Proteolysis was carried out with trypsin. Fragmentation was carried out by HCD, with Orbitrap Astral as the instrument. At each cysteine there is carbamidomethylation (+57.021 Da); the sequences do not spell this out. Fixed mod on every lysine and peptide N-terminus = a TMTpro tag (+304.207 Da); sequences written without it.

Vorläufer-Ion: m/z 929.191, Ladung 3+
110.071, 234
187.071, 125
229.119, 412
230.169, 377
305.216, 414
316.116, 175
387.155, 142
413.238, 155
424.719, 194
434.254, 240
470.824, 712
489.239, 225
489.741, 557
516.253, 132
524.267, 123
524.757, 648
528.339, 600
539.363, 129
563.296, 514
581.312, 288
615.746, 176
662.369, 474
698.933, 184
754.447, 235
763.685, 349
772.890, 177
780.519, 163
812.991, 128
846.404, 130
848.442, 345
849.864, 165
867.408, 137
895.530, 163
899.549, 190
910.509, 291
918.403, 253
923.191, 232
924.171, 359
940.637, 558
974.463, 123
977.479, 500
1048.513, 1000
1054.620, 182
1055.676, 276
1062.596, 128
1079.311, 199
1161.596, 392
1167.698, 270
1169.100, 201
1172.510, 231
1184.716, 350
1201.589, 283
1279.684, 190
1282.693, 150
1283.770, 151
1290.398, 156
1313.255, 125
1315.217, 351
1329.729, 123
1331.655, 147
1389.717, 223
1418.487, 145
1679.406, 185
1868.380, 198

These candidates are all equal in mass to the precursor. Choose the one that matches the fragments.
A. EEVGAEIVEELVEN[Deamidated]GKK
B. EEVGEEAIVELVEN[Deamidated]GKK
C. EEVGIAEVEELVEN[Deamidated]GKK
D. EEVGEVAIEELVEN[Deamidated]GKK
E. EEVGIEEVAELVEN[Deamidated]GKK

B fits best.

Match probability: 99%
Matched peaks:
ion	m/z
y3	940.637
y3(2+)	470.824
y4	1055.676
y4(2+)	528.339
y5	1184.716
y6	1283.770
y7(2+)	698.933
y9(2+)	812.991
y14(2+)	1062.596
b1	434.254
b2	563.296
b3	662.369
b5	848.442
b6	977.479
b7	1048.513
b8	1161.596
b10	1389.717
y5-17	1167.698
y8-18(2+)	754.447
parent-18(3+)	923.191
GE internal	187.071
EV internal	229.119
GEE internal	316.116
EAIV internal	413.238
tag ion	305.216